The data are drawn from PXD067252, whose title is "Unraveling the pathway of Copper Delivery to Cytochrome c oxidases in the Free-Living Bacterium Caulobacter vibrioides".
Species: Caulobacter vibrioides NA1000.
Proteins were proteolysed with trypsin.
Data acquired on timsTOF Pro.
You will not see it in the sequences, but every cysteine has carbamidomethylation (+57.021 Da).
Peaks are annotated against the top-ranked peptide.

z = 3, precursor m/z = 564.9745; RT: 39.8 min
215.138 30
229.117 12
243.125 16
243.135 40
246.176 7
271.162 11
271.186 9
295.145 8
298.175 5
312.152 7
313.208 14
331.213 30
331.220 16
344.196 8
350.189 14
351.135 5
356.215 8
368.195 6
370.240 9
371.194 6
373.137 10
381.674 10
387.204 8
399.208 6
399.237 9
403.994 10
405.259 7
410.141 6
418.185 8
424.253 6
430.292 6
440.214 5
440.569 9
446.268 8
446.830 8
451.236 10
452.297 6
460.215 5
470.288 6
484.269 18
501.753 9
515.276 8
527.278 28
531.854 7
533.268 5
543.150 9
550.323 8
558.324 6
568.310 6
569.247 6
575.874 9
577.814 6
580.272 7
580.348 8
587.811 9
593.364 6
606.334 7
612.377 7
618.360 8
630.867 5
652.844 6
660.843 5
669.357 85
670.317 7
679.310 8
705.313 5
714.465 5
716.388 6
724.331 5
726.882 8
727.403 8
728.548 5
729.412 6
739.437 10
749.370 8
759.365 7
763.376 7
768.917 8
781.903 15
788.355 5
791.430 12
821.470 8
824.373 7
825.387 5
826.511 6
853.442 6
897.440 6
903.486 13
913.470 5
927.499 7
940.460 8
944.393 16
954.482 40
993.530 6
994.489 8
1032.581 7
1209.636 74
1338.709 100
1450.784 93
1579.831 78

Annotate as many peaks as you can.
y2 +RR 331.220; y7 954.482; y8++ +V 527.278; y10 +GV 1209.636; y11++ +Q 669.357; y12 +I 1450.784; y13 +E 1579.831; b2 +LE 243.135; b3 +I 356.215; b4 +Q 484.269; b7 +GVV 739.437; y2-H2O 313.208; y6-NH3 824.373; y9-NH3++ 568.310; y11-NH3++ 660.843; y13-NH3++ 781.903; a2 215.138; int. EIQ 371.194; int. MYD 410.141

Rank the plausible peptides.
LEIQGVVLTMYDRR
Est. probability: 99%

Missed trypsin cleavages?
After R13; 1 in total.

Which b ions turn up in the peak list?
b2, b3, b4 and b7.

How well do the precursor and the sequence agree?
The theoretical m/z is 564.9749, which gives an error of -0.7 ppm.